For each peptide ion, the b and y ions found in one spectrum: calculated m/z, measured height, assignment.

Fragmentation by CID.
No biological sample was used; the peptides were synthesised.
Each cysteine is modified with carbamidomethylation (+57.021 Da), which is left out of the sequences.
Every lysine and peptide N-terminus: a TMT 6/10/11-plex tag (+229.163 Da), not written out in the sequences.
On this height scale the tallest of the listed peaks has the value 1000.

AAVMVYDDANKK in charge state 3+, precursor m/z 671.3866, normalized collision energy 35
m/z = 301.21 rel = 50 ion = b1
m/z = 367.27 rel = 40 ion = y2^2
m/z = 372.24 rel = 80 ion = b2
m/z = 376.28 rel = 60 ion = y1
m/z = 424.29 rel = 50 ion = y3^2
m/z = 459.81 rel = 1000 ion = y4^2
m/z = 471.31 rel = 110 ion = b3
m/z = 517.32 rel = 560 ion = y5^2
m/z = 574.84 rel = 40 ion = y6^2
m/z = 602.35 rel = 110 ion = b4
m/z = 656.37 rel = 120 ion = y7^2
m/z = 701.42 rel = 120 ion = b5
m/z = 705.90 rel = 90 ion = y8^2
m/z = 733.53 rel = 20 ion = y2
m/z = 818.94 rel = 80 ion = b11^2
m/z = 820.96 rel = 10 ion = y10^2
m/z = 847.58 rel = 30 ion = y3
m/z = 864.49 rel = 30 ion = b6
m/z = 979.51 rel = 240 ion = b7
m/z = 1033.64 rel = 20 ion = y5
m/z = 1094.54 rel = 260 ion = b8
m/z = 1148.67 rel = 20 ion = y6
m/z = 1165.58 rel = 20 ion = b9
m/z = 1311.73 rel = 30 ion = y7

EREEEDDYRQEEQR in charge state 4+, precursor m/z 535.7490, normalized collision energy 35
m/z = 303.18 rel = 70 ion = y2
m/z = 387.20 rel = 20 ion = b4^2
m/z = 432.22 rel = 10 ion = y3
m/z = 451.72 rel = 10 ion = b5^2
m/z = 484.56 rel = 10 ion = b9^3
m/z = 504.75 rel = 1000 ion = y7^2
m/z = 509.24 rel = 60 ion = b6^2
m/z = 527.24 rel = 10 ion = b10^3
m/z = 562.26 rel = 30 ion = y8^2
m/z = 566.75 rel = 550 ion = b7^2
m/z = 570.26 rel = 30 ion = b11^3
m/z = 613.27 rel = 180 ion = b12^3
m/z = 655.96 rel = 20 ion = b13^3
m/z = 689.32 rel = 10 ion = y5

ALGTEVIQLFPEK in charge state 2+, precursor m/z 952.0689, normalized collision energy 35
m/z = 301.21 rel = 50 ion = b1
m/z = 376.28 rel = 210 ion = y1
m/z = 414.29 rel = 70 ion = b2
m/z = 471.31 rel = 50 ion = b3
m/z = 505.32 rel = 30 ion = y2
m/z = 572.36 rel = 60 ion = b4
m/z = 601.87 rel = 50 ion = y8^2
m/z = 602.37 rel = 1000 ion = y3
m/z = 701.40 rel = 330 ion = b5
m/z = 749.44 rel = 570 ion = y4
m/z = 800.47 rel = 410 ion = b6
m/z = 801.97 rel = 90 ion = y12^2
m/z = 862.52 rel = 240 ion = y5
m/z = 913.56 rel = 380 ion = b7
m/z = 990.58 rel = 190 ion = y6
m/z = 1041.61 rel = 410 ion = b8
m/z = 1103.67 rel = 250 ion = y7
m/z = 1154.70 rel = 530 ion = b9
m/z = 1202.73 rel = 140 ion = y8
m/z = 1301.77 rel = 520 ion = b10
m/z = 1331.78 rel = 60 ion = y9
m/z = 1432.82 rel = 40 ion = y10
m/z = 1489.85 rel = 100 ion = y11
m/z = 1527.86 rel = 60 ion = b12
m/z = 1602.93 rel = 60 ion = y12

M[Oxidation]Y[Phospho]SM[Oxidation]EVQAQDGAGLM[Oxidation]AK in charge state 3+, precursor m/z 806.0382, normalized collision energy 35
m/z = 297.68 rel = 20 ion = y3^2
m/z = 354.22 rel = 40 ion = y4^2
m/z = 376.28 rel = 380 ion = y1
m/z = 377.21 rel = 90 ion = b1
m/z = 382.73 rel = 30 ion = y5^2
m/z = 418.25 rel = 40 ion = y6^2
m/z = 446.76 rel = 60 ion = y7^2
m/z = 447.31 rel = 580 ion = y2
m/z = 504.27 rel = 60 ion = y8^2
m/z = 568.30 rel = 90 ion = y9^2
m/z = 594.35 rel = 820 ion = y3
m/z = 603.82 rel = 180 ion = y10^2
m/z = 620.24 rel = 70 ion = b2
m/z = 667.85 rel = 220 ion = y11^2
m/z = 707.43 rel = 280 ion = y4
m/z = 717.38 rel = 140 ion = y12^2
m/z = 764.45 rel = 1000 ion = y5
m/z = 781.91 rel = 140 ion = y13^2
m/z = 835.49 rel = 100 ion = y6
m/z = 854.30 rel = 150 ion = b4
m/z = 855.42 rel = 770 ion = y14^2
m/z = 892.51 rel = 260 ion = y7
m/z = 898.94 rel = 20 ion = y15^2
m/z = 983.35 rel = 200 ion = b5
m/z = 1007.54 rel = 250 ion = y8
m/z = 1082.41 rel = 610 ion = b6
m/z = 1135.60 rel = 90 ion = y9
m/z = 1206.64 rel = 60 ion = y10
m/z = 1210.47 rel = 360 ion = b7
m/z = 1281.51 rel = 200 ion = b8
m/z = 1334.69 rel = 20 ion = y11
m/z = 1409.57 rel = 90 ion = b9
m/z = 1524.59 rel = 40 ion = b10
m/z = 1581.62 rel = 10 ion = b11
m/z = 1652.65 rel = 60 ion = b12
m/z = 1709.67 rel = 20 ion = b13

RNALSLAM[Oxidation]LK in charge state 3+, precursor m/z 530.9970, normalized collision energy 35
m/z = 376.28 rel = 556 ion = y1
m/z = 386.27 rel = 222 ion = b1
m/z = 442.78 rel = 556 ion = b6^2
m/z = 478.30 rel = 1000 ion = b7^2
m/z = 489.36 rel = 556 ion = y2
m/z = 551.82 rel = 333 ion = b8^2
m/z = 608.36 rel = 222 ion = b9^2
m/z = 636.40 rel = 222 ion = y3
m/z = 707.43 rel = 111 ion = y4

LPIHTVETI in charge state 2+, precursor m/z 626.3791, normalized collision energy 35
m/z = 233.15 rel = 10 ion = y2
m/z = 343.25 rel = 40 ion = b1
m/z = 345.73 rel = 80 ion = b4^2
m/z = 362.19 rel = 20 ion = y3
m/z = 396.25 rel = 240 ion = b5^2
m/z = 440.31 rel = 10 ion = b2
m/z = 445.79 rel = 150 ion = b6^2
m/z = 461.26 rel = 10 ion = y4
m/z = 510.31 rel = 1000 ion = b7^2
m/z = 553.39 rel = 130 ion = b3
m/z = 560.83 rel = 750 ion = b8^2
m/z = 562.31 rel = 200 ion = y5
m/z = 690.45 rel = 120 ion = b4
m/z = 699.37 rel = 50 ion = y6
m/z = 791.50 rel = 70 ion = b5
m/z = 890.57 rel = 90 ion = b6
m/z = 909.50 rel = 30 ion = y8
m/z = 1019.61 rel = 20 ion = b7

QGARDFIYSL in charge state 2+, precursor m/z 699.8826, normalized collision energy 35
m/z = 219.13 rel = 40 ion = y2
m/z = 358.23 rel = 110 ion = b1
m/z = 382.20 rel = 50 ion = y3
m/z = 415.25 rel = 30 ion = b2
m/z = 452.75 rel = 140 ion = b6^2
m/z = 486.29 rel = 70 ion = b3
m/z = 495.28 rel = 260 ion = y4
m/z = 509.29 rel = 390 ion = b7^2
m/z = 590.82 rel = 1000 ion = b8^2
m/z = 634.34 rel = 620 ion = b9^2
m/z = 642.35 rel = 110 ion = y5
m/z = 757.38 rel = 230 ion = y6
m/z = 904.48 rel = 70 ion = b6
m/z = 913.48 rel = 20 ion = y7
m/z = 984.51 rel = 30 ion = y8
m/z = 1017.57 rel = 270 ion = b7
m/z = 1041.54 rel = 240 ion = y9
m/z = 1180.63 rel = 140 ion = b8
m/z = 1267.66 rel = 20 ion = b9

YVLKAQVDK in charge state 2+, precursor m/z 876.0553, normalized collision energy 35
m/z = 376.28 rel = 620 ion = y1
m/z = 393.23 rel = 110 ion = b1
m/z = 491.30 rel = 120 ion = y2
m/z = 492.30 rel = 140 ion = b2
m/z = 573.87 rel = 50 ion = y6^2
m/z = 581.37 rel = 60 ion = b6^2
m/z = 590.37 rel = 80 ion = y3
m/z = 605.39 rel = 70 ion = b3
m/z = 630.41 rel = 60 ion = y7^2
m/z = 630.91 rel = 60 ion = b7^2
m/z = 679.94 rel = 120 ion = y8^2
m/z = 688.42 rel = 450 ion = b8^2
m/z = 718.43 rel = 80 ion = y4
m/z = 789.47 rel = 270 ion = y5
m/z = 962.64 rel = 240 ion = b4
m/z = 1033.68 rel = 120 ion = b5
m/z = 1146.72 rel = 170 ion = y6
m/z = 1161.74 rel = 120 ion = b6
m/z = 1259.81 rel = 150 ion = y7
m/z = 1260.81 rel = 190 ion = b7
m/z = 1358.88 rel = 120 ion = y8
m/z = 1375.83 rel = 1000 ion = b8

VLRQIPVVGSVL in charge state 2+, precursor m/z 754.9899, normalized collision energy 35
m/z = 231.17 rel = 20 ion = y2
m/z = 329.24 rel = 30 ion = b1
m/z = 442.32 rel = 20 ion = b2
m/z = 468.81 rel = 80 ion = b6^2
m/z = 474.29 rel = 40 ion = y5
m/z = 518.35 rel = 220 ion = b7^2
m/z = 567.88 rel = 400 ion = b8^2
m/z = 596.39 rel = 230 ion = b9^2
m/z = 598.42 rel = 40 ion = b3
m/z = 639.91 rel = 1000 ion = b10^2
m/z = 670.41 rel = 160 ion = y7
m/z = 689.44 rel = 700 ion = b11^2
m/z = 726.48 rel = 220 ion = b4
m/z = 783.50 rel = 10 ion = y8
m/z = 839.57 rel = 330 ion = b5
m/z = 1035.69 rel = 170 ion = b7
m/z = 1067.66 rel = 20 ion = y10
m/z = 1134.76 rel = 140 ion = b8
m/z = 1180.74 rel = 50 ion = y11
m/z = 1191.78 rel = 50 ion = b9
m/z = 1278.81 rel = 70 ion = b10

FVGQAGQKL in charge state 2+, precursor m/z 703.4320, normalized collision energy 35
m/z = 377.24 rel = 550 ion = b1
m/z = 476.31 rel = 440 ion = b2
m/z = 489.36 rel = 220 ion = y2
m/z = 533.33 rel = 200 ion = b3
m/z = 617.42 rel = 70 ion = y3
m/z = 637.88 rel = 1000 ion = b8^2
m/z = 661.39 rel = 390 ion = b4
m/z = 674.44 rel = 480 ion = y4
m/z = 732.42 rel = 280 ion = b5
m/z = 745.48 rel = 380 ion = y5
m/z = 789.45 rel = 90 ion = b6
m/z = 873.54 rel = 140 ion = y6
m/z = 917.50 rel = 160 ion = b7
m/z = 930.56 rel = 910 ion = y7
m/z = 1029.63 rel = 620 ion = y8